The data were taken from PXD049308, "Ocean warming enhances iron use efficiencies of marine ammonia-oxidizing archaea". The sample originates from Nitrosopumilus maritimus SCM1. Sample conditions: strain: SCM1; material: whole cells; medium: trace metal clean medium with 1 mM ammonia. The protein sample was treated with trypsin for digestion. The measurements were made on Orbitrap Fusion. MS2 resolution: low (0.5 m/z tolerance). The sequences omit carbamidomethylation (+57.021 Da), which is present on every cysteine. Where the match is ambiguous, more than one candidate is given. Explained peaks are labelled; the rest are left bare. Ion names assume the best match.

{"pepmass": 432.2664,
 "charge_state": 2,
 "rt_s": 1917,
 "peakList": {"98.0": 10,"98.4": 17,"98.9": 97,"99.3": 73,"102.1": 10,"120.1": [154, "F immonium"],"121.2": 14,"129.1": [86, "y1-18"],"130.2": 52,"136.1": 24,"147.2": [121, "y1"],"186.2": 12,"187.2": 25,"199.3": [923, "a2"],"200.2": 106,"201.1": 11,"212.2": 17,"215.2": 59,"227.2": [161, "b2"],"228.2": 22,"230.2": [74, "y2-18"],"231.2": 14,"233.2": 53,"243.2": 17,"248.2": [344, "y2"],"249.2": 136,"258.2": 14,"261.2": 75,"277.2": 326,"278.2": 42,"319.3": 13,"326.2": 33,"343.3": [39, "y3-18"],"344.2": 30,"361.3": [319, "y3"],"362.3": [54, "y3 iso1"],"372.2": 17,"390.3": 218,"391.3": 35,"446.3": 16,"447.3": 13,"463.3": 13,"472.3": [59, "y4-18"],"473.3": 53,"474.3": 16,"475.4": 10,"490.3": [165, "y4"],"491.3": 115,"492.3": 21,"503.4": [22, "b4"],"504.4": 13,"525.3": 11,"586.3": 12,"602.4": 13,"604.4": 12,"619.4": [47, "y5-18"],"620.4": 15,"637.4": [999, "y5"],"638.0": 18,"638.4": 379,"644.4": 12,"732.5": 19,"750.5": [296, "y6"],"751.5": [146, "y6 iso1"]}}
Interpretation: LLFELTK (firm)
PTMs: none | Precursor mass error: +2.1 ppm | Intensity explained: 63% | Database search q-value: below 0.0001 | Protein: Transcriptional regulator, AsnC family (Nmar_0383, A9A580) | Protein's organism: Nitrosopumilus maritimus